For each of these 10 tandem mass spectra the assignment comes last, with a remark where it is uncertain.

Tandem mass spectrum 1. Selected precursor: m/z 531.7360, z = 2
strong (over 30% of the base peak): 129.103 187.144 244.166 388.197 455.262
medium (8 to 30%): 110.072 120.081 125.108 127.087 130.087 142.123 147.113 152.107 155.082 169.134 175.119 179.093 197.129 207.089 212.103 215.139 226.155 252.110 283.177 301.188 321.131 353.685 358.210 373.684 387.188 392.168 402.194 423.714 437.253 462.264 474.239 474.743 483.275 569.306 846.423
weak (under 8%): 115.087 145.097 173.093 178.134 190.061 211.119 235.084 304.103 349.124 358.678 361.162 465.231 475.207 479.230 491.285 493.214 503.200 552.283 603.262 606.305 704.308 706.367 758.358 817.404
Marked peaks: 147.113 is y1+ | 491.285 is y5+ | 129.103 is y1-H2O+ | 130.087 is y1-NH3+ | 817.404 is y8-H3PO4+ | 120.081 is immonium F
First choice: FGT[+79.9663]WGLSSK (confidence 0.85); or another sequence or form (confidence 0.15)

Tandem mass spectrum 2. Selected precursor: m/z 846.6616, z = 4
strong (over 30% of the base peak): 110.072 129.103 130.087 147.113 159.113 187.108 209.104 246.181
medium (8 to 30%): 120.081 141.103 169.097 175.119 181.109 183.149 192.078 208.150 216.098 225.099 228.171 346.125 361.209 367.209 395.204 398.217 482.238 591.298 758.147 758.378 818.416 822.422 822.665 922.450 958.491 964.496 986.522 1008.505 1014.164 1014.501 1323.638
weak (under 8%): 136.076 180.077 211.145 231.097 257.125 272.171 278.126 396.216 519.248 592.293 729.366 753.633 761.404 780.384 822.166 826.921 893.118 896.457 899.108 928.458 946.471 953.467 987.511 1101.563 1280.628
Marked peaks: 147.113 is y1+ | 246.181 is y2+ | 361.209 is y3+ | 181.109 is y3++ | 591.298 is y5+ | 761.404 is y7+ | 986.522 is y9+ | 187.108 is b2+ | 395.204 is b4+ | 482.238 is b5+ | 129.103 is y1-H2O+ | 130.087 is y1-NH3+ | 228.171 is y2-H2O+ | 169.097 is b2-H2O+ | 159.113 is a2+ | 367.209 is a4+ | 822.166 is parent-H3PO4++++ | 209.104 is internal AH | 216.098 is internal SQ | 225.099 is internal HS | 231.097 is internal TE | 346.125 is internal TED | 110.072 is immonium H | 822.422 is parent-H3PO4++++ 13C
First choice: SVAHSQT[+79.9663]EAGSLIAERPRPESNPQAVTEDVK (confidence 0.40); or SVAHSQTEAGS[+79.9663]LIAERPRPESNPQAVTEDVK (confidence 0.25); or SVAHSQTEAGSLIAERPRPES[+79.9663]NPQAVTEDVK (confidence 0.15); or SVAHS[+79.9663]QTEAGSLIAERPRPESNPQAVTEDVK (confidence 0.05)

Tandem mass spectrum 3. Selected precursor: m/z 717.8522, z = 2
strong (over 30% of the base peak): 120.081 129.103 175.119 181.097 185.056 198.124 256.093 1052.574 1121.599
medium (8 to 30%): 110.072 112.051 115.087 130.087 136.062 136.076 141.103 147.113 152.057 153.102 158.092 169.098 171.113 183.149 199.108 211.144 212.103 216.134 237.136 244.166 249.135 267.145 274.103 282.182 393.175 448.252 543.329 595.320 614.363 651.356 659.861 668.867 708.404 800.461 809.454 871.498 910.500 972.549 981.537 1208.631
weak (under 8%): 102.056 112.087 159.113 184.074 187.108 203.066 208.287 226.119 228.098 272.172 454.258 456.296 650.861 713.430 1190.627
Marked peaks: 175.119 is y1+ | 448.252 is y4+ | 595.320 is y5+ | 708.404 is y6+ | 809.454 is y7+ | 910.500 is y8+ | 981.537 is y9+ | 1052.574 is y10+ | 216.134 is b2+ | 158.092 is y1-NH3+ | 1121.599 is y11-H3PO4+ | 1208.631 is y12-H3PO4+ | 198.124 is b2-H2O+ | 199.108 is b2-NH3+ | 668.867 is parent-H3PO4++ | 112.087 is immonium R-NH3 | 120.081 is immonium F
First choice: KSS[+79.9663]AATTLFSSVR (confidence 0.98)

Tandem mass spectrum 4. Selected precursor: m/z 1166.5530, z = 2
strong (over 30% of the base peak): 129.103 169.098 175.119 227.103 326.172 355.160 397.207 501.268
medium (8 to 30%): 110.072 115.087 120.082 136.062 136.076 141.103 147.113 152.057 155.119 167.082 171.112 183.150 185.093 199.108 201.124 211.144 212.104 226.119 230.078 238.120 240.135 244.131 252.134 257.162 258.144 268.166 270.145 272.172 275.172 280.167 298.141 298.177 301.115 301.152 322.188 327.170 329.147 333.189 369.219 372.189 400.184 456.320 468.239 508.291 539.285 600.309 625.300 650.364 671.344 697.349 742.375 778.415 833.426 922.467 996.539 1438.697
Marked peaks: 175.119 is y1+ | 322.188 is y2+ | 508.291 is y4+ | 650.364 is y6+ | 778.415 is y8+ | 922.467 is y10+ | 230.078 is b3+ | 329.147 is b4+ | 400.184 is b5+ | 697.349 is b8+ | 1438.697 is y16-H3PO4+ | 301.152 is a4+ | 372.189 is a5+ | 120.082 is immonium F
First choice: GGDVAPLSVATSTSS[+79.9663]GSGAAASVFR (confidence 0.30); or GGDVAPLSVATSTS[+79.9663]SGSGAAASVFR (confidence 0.20); or GGDVAPLSVATS[+79.9663]TSSGSGAAASVFR (confidence 0.15); or GGDVAPLSVATST[+79.9663]SSGSGAAASVFR (confidence 0.15); or another sequence or form (confidence 0.20)

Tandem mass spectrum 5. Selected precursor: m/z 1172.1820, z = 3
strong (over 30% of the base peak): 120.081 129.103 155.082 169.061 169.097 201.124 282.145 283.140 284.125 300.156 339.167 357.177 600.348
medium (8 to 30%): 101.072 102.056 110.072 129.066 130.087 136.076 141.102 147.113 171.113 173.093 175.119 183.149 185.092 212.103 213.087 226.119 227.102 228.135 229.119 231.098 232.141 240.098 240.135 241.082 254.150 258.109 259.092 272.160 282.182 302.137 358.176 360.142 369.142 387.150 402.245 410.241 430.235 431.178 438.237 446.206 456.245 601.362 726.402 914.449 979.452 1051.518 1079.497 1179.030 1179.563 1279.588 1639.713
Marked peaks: 175.119 is y1+ | 232.141 is y2+ | 402.245 is y4+ | 600.348 is y6+ | 173.093 is b2+ | 302.137 is b3+ | 431.178 is b4+ | 726.402 is y8-H3PO4+ | 914.449 is y10-H3PO4+ | 1051.518 is y11-H3PO4+ | 1639.713 is y16-H3PO4+ | 1179.030 is y23-H3PO4++ | 155.082 is b2-H2O+ | 284.125 is b3-H2O+ | 228.135 is internal GLG | 254.150 is internal TGL-H2O | 272.160 is internal TGL | 300.156 is internal LDA | 360.142 is internal TEE | 369.142 is internal EEQ-H2O | 387.150 is internal EEQ | 101.072 is immonium Q | 102.056 is immonium E | 110.072 is immonium H | 120.081 is immonium F
First choice: ATEEQTTVSIGDLDAFVTENEDHGMGS[+79.9663]PTGLGR (confidence 0.90)

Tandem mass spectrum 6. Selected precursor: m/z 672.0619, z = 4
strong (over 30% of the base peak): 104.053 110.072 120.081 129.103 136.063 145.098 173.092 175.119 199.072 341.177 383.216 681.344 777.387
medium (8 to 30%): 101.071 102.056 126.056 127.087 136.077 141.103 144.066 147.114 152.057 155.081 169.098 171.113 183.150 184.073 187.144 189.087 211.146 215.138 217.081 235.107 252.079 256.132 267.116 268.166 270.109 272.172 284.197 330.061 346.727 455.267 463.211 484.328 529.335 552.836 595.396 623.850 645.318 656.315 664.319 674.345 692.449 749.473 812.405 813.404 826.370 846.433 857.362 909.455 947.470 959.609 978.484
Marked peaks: 175.119 is y1+ | 383.216 is y3+ | 656.315 is y6+ | 812.405 is y8+ | 909.455 is y9+ | 826.370 is y15++ | 217.081 is b2+ | 674.345 is b7+ | 978.484 is y10-H3PO4+ | 777.387 is y15-H3PO4++ | 199.072 is b2-H2O+ | 270.109 is b3-H2O+ | 189.087 is a2+ | 463.211 is internal PPMH | 104.053 is immonium M | 110.072 is immonium H | 813.404 is y8+ 13C
First choice: DTATATLASMAPPMHIS[+79.9663]PGVSADAHR (confidence 0.90)

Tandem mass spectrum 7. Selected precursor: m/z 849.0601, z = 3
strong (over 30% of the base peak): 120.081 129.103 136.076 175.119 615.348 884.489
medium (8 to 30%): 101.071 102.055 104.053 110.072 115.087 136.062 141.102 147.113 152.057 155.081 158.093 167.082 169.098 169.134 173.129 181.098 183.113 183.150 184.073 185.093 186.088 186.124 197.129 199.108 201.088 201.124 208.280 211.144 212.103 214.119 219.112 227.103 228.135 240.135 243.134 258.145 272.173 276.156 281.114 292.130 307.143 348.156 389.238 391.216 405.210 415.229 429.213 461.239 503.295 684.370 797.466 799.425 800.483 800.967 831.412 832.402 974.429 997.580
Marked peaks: 175.119 is y1+ | 405.210 is y3+ | 615.348 is y5+ | 974.429 is b9+ | 158.093 is y1-NH3+ | 684.370 is y6-H3PO4+ | 797.466 is y7-H3PO4+ | 884.489 is y8-H3PO4+ | 997.580 is y9-H3PO4+ | 348.156 is internal M[+15.9949]SL | 101.071 is immonium Q | 102.055 is immonium E | 104.053 is immonium M | 110.072 is immonium H | 136.076 is immonium Y
First choice: SSM[+15.9949]SLHSVEYQNALSLS[+79.9663]PITER (confidence 0.90)

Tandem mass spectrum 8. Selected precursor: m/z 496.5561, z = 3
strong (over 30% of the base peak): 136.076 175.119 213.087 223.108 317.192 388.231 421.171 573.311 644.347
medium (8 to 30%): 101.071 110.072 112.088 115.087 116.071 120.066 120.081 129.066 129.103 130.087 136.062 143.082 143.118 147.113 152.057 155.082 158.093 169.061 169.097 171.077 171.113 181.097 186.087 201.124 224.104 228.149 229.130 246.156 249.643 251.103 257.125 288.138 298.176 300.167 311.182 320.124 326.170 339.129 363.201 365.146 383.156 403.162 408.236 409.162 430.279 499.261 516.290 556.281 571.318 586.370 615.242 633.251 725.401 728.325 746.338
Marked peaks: 175.119 is y1+ | 246.156 is y2+ | 317.192 is y3+ | 388.231 is y4+ | 516.290 is y5+ | 573.311 is y6+ | 644.347 is y7+ | 251.103 is b2+ | 158.093 is y1-NH3+ | 229.130 is y2-NH3+ | 300.167 is y3-NH3+ | 499.261 is y5-NH3+ | 556.281 is y6-NH3+ | 320.124 is b3-H3PO4+ | 421.171 is b4-H3PO4+ | 633.251 is b6-H3PO4+ | 746.338 is b7-H3PO4+ | 223.108 is a2+ | 115.087 is internal AA-CO | 129.066 is internal AG | 143.082 is internal AA | 186.087 is internal GQ | 213.087 is internal PD | 257.125 is internal AGQ | 326.170 is internal PDI | 101.071 is immonium Q | 112.088 is immonium R-NH3 | 136.076 is immonium Y
First choice: SYS[+79.9663]TPDIAGQAAAR (confidence 0.65); or SYST[+79.9663]PDIAGQAAAR (confidence 0.30)

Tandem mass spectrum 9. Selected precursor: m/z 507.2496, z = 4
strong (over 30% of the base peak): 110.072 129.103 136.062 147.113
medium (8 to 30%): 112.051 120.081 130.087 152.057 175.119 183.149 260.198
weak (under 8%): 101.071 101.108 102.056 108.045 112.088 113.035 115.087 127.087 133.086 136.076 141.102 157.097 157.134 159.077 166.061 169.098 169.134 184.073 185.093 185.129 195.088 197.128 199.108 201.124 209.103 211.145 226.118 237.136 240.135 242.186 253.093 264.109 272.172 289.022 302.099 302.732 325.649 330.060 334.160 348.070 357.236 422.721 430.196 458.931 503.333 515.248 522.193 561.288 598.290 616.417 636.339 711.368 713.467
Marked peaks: 147.113 is y1+ | 260.198 is y2+ | 561.288 is y5+ | 334.160 is b6++ | 129.103 is y1-H2O+ | 130.087 is y1-NH3+ | 242.186 is y2-H2O+ | 240.135 is b2-NH3+ | 120.081 is b2-H2O++ | 325.649 is b6-NH3++ | 515.248 is b10-H3PO4++ | 101.108 is a1+ | 302.099 is internal ADD | 430.196 is internal KADD | 101.071 is immonium Q | 110.072 is immonium H
First choice: KQGTHDVHGS[+79.9663]PLKADDIK (confidence 0.90)

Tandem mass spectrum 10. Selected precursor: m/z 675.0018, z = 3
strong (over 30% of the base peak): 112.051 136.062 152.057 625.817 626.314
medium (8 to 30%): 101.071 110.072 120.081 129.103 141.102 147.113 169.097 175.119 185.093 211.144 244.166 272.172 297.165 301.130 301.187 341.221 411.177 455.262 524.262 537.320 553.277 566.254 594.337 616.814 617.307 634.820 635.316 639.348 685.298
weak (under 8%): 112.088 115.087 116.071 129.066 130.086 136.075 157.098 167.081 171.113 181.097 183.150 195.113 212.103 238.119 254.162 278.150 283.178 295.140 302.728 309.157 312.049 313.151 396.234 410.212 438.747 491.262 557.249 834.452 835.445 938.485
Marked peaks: 147.113 is y1+ | 301.187 is y3+ | 455.262 is y5+ | 639.348 is y7+ | 211.144 is b2+ | 129.103 is y1-H2O+ | 130.086 is y1-NH3+ | 283.178 is y3-H2O+ | 183.150 is a2+ | 101.071 is immonium Q
First choice: LPAPSQPVS[+79.9663]QPTTPSPGPGK (confidence 0.50); or LPAPS[+79.9663]QPVSQPTTPSPGPGK (confidence 0.20); or LPAPSQPVSQPTT[+79.9663]PSPGPGK (confidence 0.10); or LPAPSQPVSQPT[+79.9663]TPSPGPGK (confidence 0.05)

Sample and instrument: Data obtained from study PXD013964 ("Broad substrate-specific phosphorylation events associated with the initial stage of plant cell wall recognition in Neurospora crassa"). Sample organism: Neurospora crassa. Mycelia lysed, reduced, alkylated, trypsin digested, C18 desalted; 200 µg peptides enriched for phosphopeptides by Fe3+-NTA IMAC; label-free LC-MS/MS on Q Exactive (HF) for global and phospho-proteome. Proteolysis: trypsin.